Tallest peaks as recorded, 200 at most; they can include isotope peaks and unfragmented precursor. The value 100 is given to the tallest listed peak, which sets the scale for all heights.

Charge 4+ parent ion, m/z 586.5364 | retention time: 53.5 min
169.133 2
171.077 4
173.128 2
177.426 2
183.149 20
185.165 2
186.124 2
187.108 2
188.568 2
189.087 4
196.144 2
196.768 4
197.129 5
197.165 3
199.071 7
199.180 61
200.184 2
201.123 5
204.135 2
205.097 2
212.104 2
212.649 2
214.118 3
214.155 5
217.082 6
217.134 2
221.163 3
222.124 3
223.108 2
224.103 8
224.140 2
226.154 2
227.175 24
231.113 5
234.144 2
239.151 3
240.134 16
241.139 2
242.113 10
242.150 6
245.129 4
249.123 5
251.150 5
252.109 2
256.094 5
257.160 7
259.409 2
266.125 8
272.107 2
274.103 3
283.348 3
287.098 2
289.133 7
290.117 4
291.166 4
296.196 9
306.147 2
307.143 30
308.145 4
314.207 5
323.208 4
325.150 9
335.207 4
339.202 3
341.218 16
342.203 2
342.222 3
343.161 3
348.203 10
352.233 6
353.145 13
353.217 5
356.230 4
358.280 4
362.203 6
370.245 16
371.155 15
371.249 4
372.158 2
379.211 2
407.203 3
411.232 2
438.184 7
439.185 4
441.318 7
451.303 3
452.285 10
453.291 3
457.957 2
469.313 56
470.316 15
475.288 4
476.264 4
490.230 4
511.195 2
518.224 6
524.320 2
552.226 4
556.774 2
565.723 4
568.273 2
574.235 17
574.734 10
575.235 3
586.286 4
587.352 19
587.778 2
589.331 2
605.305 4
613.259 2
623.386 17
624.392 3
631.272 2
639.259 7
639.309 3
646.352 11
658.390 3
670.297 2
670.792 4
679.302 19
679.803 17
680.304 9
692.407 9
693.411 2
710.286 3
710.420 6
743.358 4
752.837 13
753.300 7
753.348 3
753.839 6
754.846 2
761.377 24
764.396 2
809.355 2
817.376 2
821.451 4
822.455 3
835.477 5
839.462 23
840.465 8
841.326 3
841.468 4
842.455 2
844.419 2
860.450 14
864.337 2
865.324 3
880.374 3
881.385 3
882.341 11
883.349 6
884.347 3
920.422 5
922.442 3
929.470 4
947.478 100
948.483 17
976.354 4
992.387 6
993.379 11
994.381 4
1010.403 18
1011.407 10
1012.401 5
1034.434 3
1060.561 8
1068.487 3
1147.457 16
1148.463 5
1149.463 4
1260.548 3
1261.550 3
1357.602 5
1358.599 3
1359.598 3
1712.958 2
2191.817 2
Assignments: 307.143 [y2 +C[Carbamidomethyl]K], 438.184 [y3 +M], 552.226 [y4 +N], 639.259 [y5 +S], 753.300 [y6 +N], 882.341 [y7 +E], 1010.403 [y8 +Q], 1147.457 [y9 +H], 574.235 [y9²⁺], 1260.548 [y10 +L], 1357.602 [y11 +P], 679.302 [y11²⁺], 752.837 [y12²⁺ +F], 257.160 [b2 +KQ], 370.245 [b3 +L], 469.313 [b4 +V], 623.386 [b6 +PG], 710.420 [b7 +S], 839.462 [b8 +E], 289.133 [y2-H2O], 290.117 [y2-NH3], 864.337 [y7-H2O], 865.324 [y7-NH3], 992.387 [y8-H2O], 993.379 [y8-NH3], 565.723 [y9-NH3²⁺], 670.297 [y11-H2O²⁺], 670.792 [y11-NH3²⁺], 880.374 [y15-H2O²⁺], 239.151 [b2-H2O], 240.134 [b2-NH3], 352.233 [b3-H2O], 353.217 [b3-NH3], 451.303 [b4-H2O], 452.285 [b4-NH3], 226.154 [b4-H2O²⁺], 692.407 [b7-H2O], 821.451 [b8-H2O], 411.232 [b8-H2O²⁺], 844.419 [b15-NH3²⁺], 441.318 [a4], 224.103 [int(PGS-H2O)], 242.113 [int(PGS)], 256.094 [int(GSE-H2O)], 274.103 [int(GSE)], 341.218 [int(QLV)], 348.203 [int(PLH)], 371.155 [int(PGSE)], 379.211 [int(LHQ)], 476.264 [int(PLHQ)], 518.224 [int(PGSEF)], 605.305 [int(PLHQE)], 241.139 [b2-NH3+i], 308.145 [y2+i], 342.222 [int(QLV)+i], 371.249 [b3+i], 372.158 [int(PGSE)+i], 439.185 [y3+i], 453.291 [b4-NH3+i], 470.316 [b4+i], 574.734 [y9²⁺+i], 575.235 [y9²⁺+2i], 624.392 [b6+i], 679.803 [y11²⁺+i], 680.304 [y11²⁺+2i], 693.411 [b7-H2O+i], 822.455 [b8-H2O+i], 840.465 [b8+i], 841.468 [b8+2i], 883.349 [y7+i], 884.347 [y7+2i], 994.381 [y8-NH3+i], 1011.407 [y8+i], 1148.463 [y9+i], 1149.463 [y9+2i], 1261.550 [y10+i], 1358.599 [y11+i], 1359.598 [y11+2i]
Peptide: KQLVPGSEFPLHQENSNMC[Carbamidomethyl]K
Posterior probability: 99%
Mods: carbamidomethylation on C19; Chemical formula: C100H159N29O32S2; Precursor error: +0.7 ppm; Share of listed intensity explained: 50%; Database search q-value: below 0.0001; Source protein: Vitellogenin domain-containing protein (mttp, A0A8C4DHA7)
Probable co-eluting peptide: IISVDGNLASGK/2 at m/z 587.33, with 204.135 [y2], 227.175 [b2], 291.166 [y3], 314.207 [b3], 362.203 [y4], 475.288 [y5], 589.331 [y6], 646.352 [y7], 761.377 [y8], 860.450 [y9], 947.478 [y10], 1060.561 [y11]

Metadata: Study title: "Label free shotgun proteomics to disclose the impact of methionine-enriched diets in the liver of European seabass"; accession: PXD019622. Sampled organism(s): Dicentrarchus labrax. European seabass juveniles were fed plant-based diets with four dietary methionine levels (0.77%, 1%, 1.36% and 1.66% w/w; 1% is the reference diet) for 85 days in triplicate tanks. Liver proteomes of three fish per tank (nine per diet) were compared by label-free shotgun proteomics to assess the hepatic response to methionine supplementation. Sample details: material: liver; time: 85 days of feeding. Peptides were produced with trypsin as the protease. Data acquired on Q Exactive.